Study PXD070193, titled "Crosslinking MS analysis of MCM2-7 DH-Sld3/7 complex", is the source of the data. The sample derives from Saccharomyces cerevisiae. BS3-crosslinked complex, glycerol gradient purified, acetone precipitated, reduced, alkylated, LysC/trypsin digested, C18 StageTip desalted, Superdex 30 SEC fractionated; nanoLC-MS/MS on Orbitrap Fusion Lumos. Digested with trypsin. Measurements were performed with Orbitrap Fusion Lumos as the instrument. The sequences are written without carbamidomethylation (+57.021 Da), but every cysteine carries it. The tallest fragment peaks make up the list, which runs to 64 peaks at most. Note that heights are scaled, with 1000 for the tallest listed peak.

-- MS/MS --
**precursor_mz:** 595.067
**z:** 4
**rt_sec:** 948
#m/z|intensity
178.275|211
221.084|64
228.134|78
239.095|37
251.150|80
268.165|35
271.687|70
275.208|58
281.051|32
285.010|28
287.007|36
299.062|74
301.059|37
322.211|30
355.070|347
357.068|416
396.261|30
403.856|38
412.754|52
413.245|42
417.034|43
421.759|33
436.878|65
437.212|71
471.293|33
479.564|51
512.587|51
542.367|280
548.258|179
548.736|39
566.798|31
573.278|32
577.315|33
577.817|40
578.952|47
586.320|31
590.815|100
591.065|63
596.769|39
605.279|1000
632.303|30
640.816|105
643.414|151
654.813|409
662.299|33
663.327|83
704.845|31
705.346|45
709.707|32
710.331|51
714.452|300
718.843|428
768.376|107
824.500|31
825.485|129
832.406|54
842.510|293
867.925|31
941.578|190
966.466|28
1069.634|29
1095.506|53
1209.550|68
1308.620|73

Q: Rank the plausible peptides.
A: LHERVDSEENVQVQATPAVKK (almost certain, 99%)

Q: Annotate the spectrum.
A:
ion	m/z
b10++	605.28
b12++	718.84
b11++	654.81
y7	714.45
y8	842.51
y5	542.37
y9	941.58
b9++	548.26
y6	643.41
y8-NH3	825.49
b13++	768.38
parent-NH3++++	590.82
b2	251.15
internal VQ	228.13
b11	1308.62
b11+++ M+1	437.21
y5++	271.69
b10	1209.55
b11+++	436.88
parent-NH3++++ M+1	591.07
y2	275.21
b14++	832.41
b9	1095.51
y8-H2O++	412.75
b13+++	512.59
b12-NH3++	710.33
b12+++	479.56
b15+++	578.95
y8-NH3++	413.25
b10-NH3++	596.77
b10+++	403.86
internal PAV	268.17
y9++	471.29
y8++	421.76
y19+++	709.71
b15++	867.93
y20++++	566.80
y8-H2O	824.50
internal PAVK	396.26
y6++	322.21
y10	1069.63
b8	966.47